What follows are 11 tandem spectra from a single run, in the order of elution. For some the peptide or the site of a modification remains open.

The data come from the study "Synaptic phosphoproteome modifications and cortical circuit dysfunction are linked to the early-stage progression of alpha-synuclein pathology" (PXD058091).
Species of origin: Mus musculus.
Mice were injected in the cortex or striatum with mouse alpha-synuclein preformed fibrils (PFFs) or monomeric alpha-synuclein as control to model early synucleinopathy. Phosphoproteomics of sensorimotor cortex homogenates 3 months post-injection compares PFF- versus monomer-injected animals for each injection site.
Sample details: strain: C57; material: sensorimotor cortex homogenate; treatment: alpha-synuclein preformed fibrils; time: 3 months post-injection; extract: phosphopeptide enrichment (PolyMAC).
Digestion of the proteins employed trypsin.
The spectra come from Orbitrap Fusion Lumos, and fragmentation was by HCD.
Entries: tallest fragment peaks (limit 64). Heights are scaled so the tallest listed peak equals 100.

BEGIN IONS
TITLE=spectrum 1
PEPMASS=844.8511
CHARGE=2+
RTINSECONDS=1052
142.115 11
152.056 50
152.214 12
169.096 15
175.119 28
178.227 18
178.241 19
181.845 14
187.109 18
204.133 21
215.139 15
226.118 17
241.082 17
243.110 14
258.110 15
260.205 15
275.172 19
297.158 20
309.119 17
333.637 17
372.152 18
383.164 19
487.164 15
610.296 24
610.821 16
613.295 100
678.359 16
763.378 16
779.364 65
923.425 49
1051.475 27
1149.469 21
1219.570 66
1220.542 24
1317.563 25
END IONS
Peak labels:
- 169.10: int(PA)
- 175.12: y1
- 226.12: int(PAG)
- 243.11: b3
- 258.11: int(QE)
- 297.16: int(PAGA)
- 372.15: b4
- 610.30: y13-H3PO4++
- 613.30: y5
- 779.36: y7-H3PO4
- 923.43: y9-H3PO4
- 1051.48: y11-H3PO4
- 1149.47: y11
- 1219.57: y13-H3PO4
- 1317.56: y13
Assignment: GGQEPAGAGSPS(ph)PPEDR (confidence 0.85); or GGQEPAGAGS(ph)PSPPEDR (confidence 0.05)
These differ only in where the modification sits.
Modified residues: phosphorylation on S12
Theoretical neutral mass: 1687.6839 Da
Explained intensity: 58%
Organism: Mus musculus
Neutral mass: 1687.688 Da

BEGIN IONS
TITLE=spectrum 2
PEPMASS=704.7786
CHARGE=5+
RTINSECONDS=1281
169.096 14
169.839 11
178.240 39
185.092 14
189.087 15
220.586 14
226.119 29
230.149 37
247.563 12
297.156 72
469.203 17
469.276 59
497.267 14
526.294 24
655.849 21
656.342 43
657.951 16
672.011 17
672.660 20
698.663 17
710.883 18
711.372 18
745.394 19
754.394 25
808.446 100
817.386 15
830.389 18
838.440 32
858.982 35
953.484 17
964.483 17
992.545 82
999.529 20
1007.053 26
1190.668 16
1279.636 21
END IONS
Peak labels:
- 169.10: int(AP)
- 185.09: int(PS)
- 226.12: int(PQ)
- 230.15: b2
- 297.16: int(PQA)
- 469.28: y5
- 526.29: b5
- 710.88: b14++
- 745.39: b15-H2O++
- 754.39: b15++
- 808.45: y16++
- 838.44: b17++
- 858.98: y17++
- 992.55: y10
- 1007.05: y20++
Assignment: TKPQAPGTAKPSQQSPAQTPAQQAKPVAQQPGPAK (confidence 0.90)
Modified residues: none
Theoretical neutral mass: 3518.8594 Da
Explained intensity: 59%
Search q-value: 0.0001
Organism: Mus musculus
Neutral mass: 3518.857 Da

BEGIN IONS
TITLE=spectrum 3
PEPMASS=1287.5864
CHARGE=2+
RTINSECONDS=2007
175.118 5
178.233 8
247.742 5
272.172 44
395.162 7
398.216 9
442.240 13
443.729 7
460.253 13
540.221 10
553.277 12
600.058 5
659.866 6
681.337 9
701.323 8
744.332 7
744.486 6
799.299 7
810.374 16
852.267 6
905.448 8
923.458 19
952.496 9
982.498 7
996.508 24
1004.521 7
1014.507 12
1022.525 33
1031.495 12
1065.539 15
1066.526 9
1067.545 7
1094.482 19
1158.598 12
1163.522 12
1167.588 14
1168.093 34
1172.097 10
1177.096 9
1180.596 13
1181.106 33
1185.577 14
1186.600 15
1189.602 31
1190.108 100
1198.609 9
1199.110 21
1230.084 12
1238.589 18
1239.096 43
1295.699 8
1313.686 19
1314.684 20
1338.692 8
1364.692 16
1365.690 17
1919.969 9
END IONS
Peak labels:
- 175.12: y1
- 272.17: y2
- 442.24: y4-H3PO4
- 540.22: y4
- 553.28: b5
- 681.34: b7
- 701.32: y7-H3PO4
- 799.30: y7
- 810.37: b8
- 905.45: b9-H2O
- 923.46: b9
- 996.51: y10-H3PO4
- 1004.52: b10-H2O
- 1022.53: b10
- 1094.48: y10
- 1163.52: y11-H3PO4
- 1167.59: b11-H2O
- 1185.58: b11
- 1238.59: p-H3PO4++
- 1239.10: p-H3PO4++ iso1
- 1313.69: b12
- 1314.68: b12 iso1
Assignment: AKTDHGAEIVYKS(ph)PVVSGDTS(ph)PR (confidence 0.95)
Modified residues: phosphorylation on S13 and phosphorylation on S21
Theoretical neutral mass: 2573.1564 Da
Explained intensity: 43%
Organism: Mus musculus
Neutral mass: 2573.158 Da

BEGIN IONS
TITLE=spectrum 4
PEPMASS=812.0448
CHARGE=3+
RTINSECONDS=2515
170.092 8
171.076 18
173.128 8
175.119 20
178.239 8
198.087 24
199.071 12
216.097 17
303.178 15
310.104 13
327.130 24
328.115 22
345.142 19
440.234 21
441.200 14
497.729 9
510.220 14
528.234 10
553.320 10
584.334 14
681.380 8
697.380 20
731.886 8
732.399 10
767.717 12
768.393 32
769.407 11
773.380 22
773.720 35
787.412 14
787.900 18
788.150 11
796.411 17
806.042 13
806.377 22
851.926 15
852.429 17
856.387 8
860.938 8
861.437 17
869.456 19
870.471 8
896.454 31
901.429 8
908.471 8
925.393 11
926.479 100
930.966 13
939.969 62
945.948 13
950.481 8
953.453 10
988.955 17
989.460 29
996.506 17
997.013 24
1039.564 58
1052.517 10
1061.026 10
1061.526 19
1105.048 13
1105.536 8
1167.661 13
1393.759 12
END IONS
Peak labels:
- 175.12: y1
- 198.09: b2-H2O
- 199.07: b2-NH3
- 216.10: b2
- 303.18: y2
- 327.13: b3-H2O
- 328.12: b3-NH3
- 345.14: b3
- 440.23: y3
- 441.20: b4-NH3
- 528.23: b5-NH3
- 553.32: y4
- 584.33: y10++
- 681.38: y5
- 697.38: y12++
- 731.89: y13-H3PO4++
- 796.41: y14-H3PO4++
- 806.04: p-H2O+++
- 806.38: p-NH3+++
- 852.43: y7-NH3
- 860.94: y15-H3PO4++
- 869.46: y7
- 896.45: y16-H3PO4++
- 908.47: y8-H2O
- 926.48: y8
- 939.97: y17-H3PO4++
- 988.96: y17++
- 989.46: y17++ iso1
- 996.51: y18-H3PO4++
- 997.01: y18-H3PO4++ iso1
- 1039.56: y9
- 1061.03: y19-H3PO4++
- 1061.53: y19-H3PO4++ iso1
- 1167.66: y10
- 1393.76: y12
Assignment: QSELSAEES(ph)PEKLGTSQLHQR (confidence 0.99)
Modified residues: phosphorylation on S9
Theoretical neutral mass: 2433.1173 Da
Explained intensity: 66%
Organism: Mus musculus
Neutral mass: 2433.113 Da

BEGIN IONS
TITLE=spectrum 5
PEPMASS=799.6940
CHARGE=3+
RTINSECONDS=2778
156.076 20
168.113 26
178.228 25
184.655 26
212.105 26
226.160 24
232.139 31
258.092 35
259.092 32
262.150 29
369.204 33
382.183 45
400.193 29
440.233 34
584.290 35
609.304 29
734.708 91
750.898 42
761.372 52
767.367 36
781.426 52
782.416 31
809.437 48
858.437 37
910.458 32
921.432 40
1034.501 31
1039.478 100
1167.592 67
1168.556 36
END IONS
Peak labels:
- 212.11: y4-NH3++
- 232.14: y2
- 369.20: y3
- 440.23: y4
- 584.29: y10++
- 809.44: y7
- 910.46: y16++
- 1039.48: y9
- 1167.59: y10
Assignment: RS(ph)SS(ph)PAELELKDDLQQAHGR (confidence 0.45); or RSS(ph)S(ph)PAELELKDDLQQAHGR (confidence 0.35); or RS(ph)S(ph)SPAELELKDDLQQAHGR (confidence 0.10)
These differ only in where the modification sits.
Organism: Mus musculus
Neutral mass: 2396.060 Da

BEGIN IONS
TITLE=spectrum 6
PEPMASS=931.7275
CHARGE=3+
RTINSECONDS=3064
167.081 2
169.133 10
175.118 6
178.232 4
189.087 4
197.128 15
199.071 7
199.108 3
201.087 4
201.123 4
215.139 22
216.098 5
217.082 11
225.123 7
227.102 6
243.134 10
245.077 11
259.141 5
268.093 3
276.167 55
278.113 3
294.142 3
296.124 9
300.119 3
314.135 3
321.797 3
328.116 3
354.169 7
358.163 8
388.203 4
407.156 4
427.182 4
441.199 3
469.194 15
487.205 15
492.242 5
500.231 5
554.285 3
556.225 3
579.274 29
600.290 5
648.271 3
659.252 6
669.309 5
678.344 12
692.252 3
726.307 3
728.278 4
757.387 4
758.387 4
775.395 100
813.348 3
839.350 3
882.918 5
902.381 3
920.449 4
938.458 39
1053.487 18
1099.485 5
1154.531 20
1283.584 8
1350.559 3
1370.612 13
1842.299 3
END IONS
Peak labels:
- 169.13: int(PV-CO)
- 175.12: y1
- 189.09: int(ST)
- 197.13: int(PV)
- 199.07: int(ES-H2O)
- 199.11: int(PE-CO)
- 201.12: int(LS)
- 215.14: a2
- 216.10: int(SQ)
- 217.08: int(ES)
- 225.12: b2-H2O
- 227.10: int(PE)
- 243.13: b2
- 245.08: int(ED)
- 259.14: y2-NH3
- 276.17: y2
- 296.12: int(PES-H2O)
- 314.14: int(PES)
- 354.17: b3-H2O
- 358.16: int(IED)
- 388.20: y7++
- 469.19: b4-H2O
- 487.21: b4
- 492.24: y4
- 579.27: y5
- 600.29: b5
- 659.25: int(PESETD)
- 669.31: b6-H2O
- 678.34: y6
- 757.39: y7-H2O
- 775.40: y7
- 920.45: y8-H2O
- 938.46: y8
- 1053.49: y9
- 1099.49: b10-H3PO4
- 1154.53: y10
- 1283.58: y11
- 1370.61: y12
Assignment: EIEDLSQSQS(ph)PESETDYPVSTDTR (confidence 0.75); or EIEDLSQS(ph)QSPESETDYPVSTDTR (confidence 0.15); or EIEDLS(ph)QSQSPESETDYPVSTDTR (confidence 0.10)
These differ only in where the modification sits.
Organism: Mus musculus
Neutral mass: 2792.161 Da

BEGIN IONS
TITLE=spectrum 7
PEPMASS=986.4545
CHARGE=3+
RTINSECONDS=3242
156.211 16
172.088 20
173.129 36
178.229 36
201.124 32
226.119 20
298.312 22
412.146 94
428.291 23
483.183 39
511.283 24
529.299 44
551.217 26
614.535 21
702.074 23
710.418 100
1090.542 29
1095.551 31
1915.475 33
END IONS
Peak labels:
- 226.12: int(GPA)
- 412.15: b4
- 483.18: b5
- 511.28: y5-H2O
- 529.30: y5
- 1090.54: b11
Assignment: (pyro)-QENGAVVPLQAGDGEEGPAPQPHS(ph)PPSTK (confidence 0.55)
Neutral mass: 2956.342 Da

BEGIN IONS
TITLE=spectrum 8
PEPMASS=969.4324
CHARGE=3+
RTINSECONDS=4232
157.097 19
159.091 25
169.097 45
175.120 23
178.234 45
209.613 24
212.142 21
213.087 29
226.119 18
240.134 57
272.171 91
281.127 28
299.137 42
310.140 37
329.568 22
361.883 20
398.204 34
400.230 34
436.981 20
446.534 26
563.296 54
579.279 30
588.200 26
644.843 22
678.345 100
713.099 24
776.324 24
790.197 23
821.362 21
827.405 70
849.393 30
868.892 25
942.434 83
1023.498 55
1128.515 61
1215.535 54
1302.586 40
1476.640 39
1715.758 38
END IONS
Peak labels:
- 159.09: W immonium
- 169.10: int(PA)
- 175.12: y1
- 226.12: int(QP)
- 240.13: int(PAA)
- 272.17: y2
- 299.14: b4-H2O
- 398.20: b5-H2O
- 400.23: y3
- 563.30: y4
- 827.41: y6
- 849.39: y15-H2O++
- 942.43: y7
- 1128.52: y8
- 1215.54: y9
- 1302.59: y10
- 1476.64: y12
- 1715.76: y15
Assignment: AASSVPET(ph)PTAVPAASSSSWDTYYQPR (confidence 0.35); or AASS(ph)VPETPTAVPAASSSSWDTYYQPR (confidence 0.25); or AAS(ph)SVPETPTAVPAASSSSWDTYYQPR (confidence 0.20); or AASSVPETPT(ph)AVPAASSSSWDTYYQPR (confidence 0.10)
These differ only in where the modification sits.
Organism: Mus musculus
Neutral mass: 2905.275 Da

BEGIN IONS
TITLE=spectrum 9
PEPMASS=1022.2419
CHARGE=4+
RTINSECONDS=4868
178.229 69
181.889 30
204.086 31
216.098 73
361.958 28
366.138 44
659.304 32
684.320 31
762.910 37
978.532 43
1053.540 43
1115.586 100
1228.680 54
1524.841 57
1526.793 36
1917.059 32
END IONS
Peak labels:
- 216.10: b2
- 762.91: y13++
- 978.53: y8
- 1115.59: y9
- 1228.68: y10
- 1524.84: y13
Assignment: TNTSSVTTTITQATATANTANTENS(ph)PQALHNSQFLLTR (confidence 0.10); or TNTS(ph)SVTTTITQATATANTANTENSPQALHNSQFLLTR (confidence 0.05); or TNTSS(ph)VTTTITQATATANTANTENSPQALHNSQFLLTR (confidence 0.05)
These differ only in where the modification sits.
Neutral mass: 4084.938 Da

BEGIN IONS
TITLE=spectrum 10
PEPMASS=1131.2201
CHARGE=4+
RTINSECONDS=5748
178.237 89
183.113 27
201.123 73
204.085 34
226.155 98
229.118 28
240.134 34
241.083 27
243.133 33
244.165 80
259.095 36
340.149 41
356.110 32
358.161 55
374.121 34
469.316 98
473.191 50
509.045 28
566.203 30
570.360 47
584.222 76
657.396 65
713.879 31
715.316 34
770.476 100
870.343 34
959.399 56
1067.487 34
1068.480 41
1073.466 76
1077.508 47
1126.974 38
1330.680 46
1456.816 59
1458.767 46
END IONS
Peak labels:
- 201.12: a2
- 226.16: y2-H2O
- 229.12: b2
- 241.08: int(EE-H2O)
- 243.13: int(EL)
- 244.17: y2
- 259.10: int(EE)
- 340.15: b3-H2O
- 356.11: int(EED-H2O)
- 358.16: b3
- 374.12: int(EED)
- 469.32: y4
- 473.19: int(VEED)
- 570.36: y5
- 584.22: b5-H2O
- 657.40: y6
- 715.32: b6
- 770.48: y7
- 1126.97: p-NH3++++
- 1458.77: y13
Assignment: EVEEDLDELYDS(ph)LEM(ox)YNPSDS(ph)GPEMEETESILSTPKPK (confidence 0.15); or EVEEDLDELYDS(ph)LEM(ox)YNPS(ph)DSGPEMEETESILSTPKPK (confidence 0.15); or EVEEDLDELYDSLEM(ox)YNPS(ph)DS(ph)GPEMEETESILSTPKPK (confidence 0.10); or EVEEDLDELYDS(ph)LEM(ox)Y(ph)NPSDSGPEMEETESILSTPKPK (confidence 0.05)
These differ only in where the modification sits.
Neutral mass: 4520.851 Da

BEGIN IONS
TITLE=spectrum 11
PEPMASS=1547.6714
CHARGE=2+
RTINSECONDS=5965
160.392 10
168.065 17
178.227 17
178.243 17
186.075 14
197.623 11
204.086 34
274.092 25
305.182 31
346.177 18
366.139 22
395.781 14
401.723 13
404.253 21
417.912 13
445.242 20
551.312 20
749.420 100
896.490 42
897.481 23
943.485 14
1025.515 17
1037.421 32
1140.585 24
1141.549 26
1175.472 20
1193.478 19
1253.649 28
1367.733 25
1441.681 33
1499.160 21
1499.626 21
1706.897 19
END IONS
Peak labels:
- 305.18: y3
- 346.18: int(FPT)
- 404.25: y4
- 445.24: int(PTFV)
- 551.31: y5
- 749.42: y7
- 896.49: y8
- 1025.52: y9
- 1037.42: b9-H3PO4
- 1253.65: y11
Assignment: MKES(ph)ETFSDSS(ph)PIEIIDEFPTFVSAK (confidence 0.25); or MKESETFS(ph)DSS(ph)PIEIIDEFPTFVSAK (confidence 0.20); or MKESET(ph)FSDSS(ph)PIEIIDEFPTFVSAK (confidence 0.10); or MKES(ph)ETFSDS(ph)SPIEIIDEFPTFVSAK (confidence 0.10)
These differ only in where the modification sits.
Neutral mass: 3093.328 Da